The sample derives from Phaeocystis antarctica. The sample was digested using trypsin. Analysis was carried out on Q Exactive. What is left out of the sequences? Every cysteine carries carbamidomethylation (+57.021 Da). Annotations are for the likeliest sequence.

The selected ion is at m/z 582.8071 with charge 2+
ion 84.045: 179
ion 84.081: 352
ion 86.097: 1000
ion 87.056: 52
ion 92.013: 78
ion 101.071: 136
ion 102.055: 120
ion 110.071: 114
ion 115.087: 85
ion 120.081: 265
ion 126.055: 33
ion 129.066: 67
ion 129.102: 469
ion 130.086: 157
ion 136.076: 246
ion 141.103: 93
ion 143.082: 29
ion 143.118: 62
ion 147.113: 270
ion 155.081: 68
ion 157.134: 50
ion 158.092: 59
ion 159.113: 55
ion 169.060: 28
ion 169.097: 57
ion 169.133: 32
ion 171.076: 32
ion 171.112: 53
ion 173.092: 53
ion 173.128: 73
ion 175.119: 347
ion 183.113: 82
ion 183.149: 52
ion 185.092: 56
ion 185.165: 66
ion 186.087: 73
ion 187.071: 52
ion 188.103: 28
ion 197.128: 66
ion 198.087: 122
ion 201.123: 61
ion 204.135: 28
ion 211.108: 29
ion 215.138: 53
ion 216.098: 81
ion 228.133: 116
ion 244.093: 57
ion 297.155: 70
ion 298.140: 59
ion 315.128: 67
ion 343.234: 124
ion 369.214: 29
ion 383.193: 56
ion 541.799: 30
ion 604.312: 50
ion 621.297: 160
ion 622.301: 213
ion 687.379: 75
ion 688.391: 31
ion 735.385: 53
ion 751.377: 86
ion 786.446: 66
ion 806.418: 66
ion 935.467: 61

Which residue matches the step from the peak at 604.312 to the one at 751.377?
Observed difference: 147.065. Matching residue: phenylalanine (F). Residue mass: 147.068.

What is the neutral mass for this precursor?
By the relation M = (m/z − 1.00728) × 2, M is 1163.600 Da.

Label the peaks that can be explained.
129.102 y1-H2O, 84.081 imm K-NH3, 147.113 y1, 120.081 imm F, 84.045 imm Q-NH3, 130.086 y1-NH3, 101.071 a1, 343.234 y3, 198.087 b2-H2O, 751.377 y6, 216.098 b2, 687.379 y6-CH4SO, 297.155 b3-H2O, 786.446 y7-CH4SO, 298.140 b3-NH3, 87.056 imm N, 604.312 y5, 188.103 a2

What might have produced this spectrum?
QSVVFNM(+15.99)PVK, 0.99

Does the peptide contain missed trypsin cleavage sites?
None present.

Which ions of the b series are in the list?
b2.

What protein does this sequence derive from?
Band 7 domain-containing protein (PANT1444_LOCUS6612, A0A7S0EDM3), residues 117 to 126.

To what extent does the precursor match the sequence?
From the calculated m/z, 582.8077, an error of -1.1 ppm follows.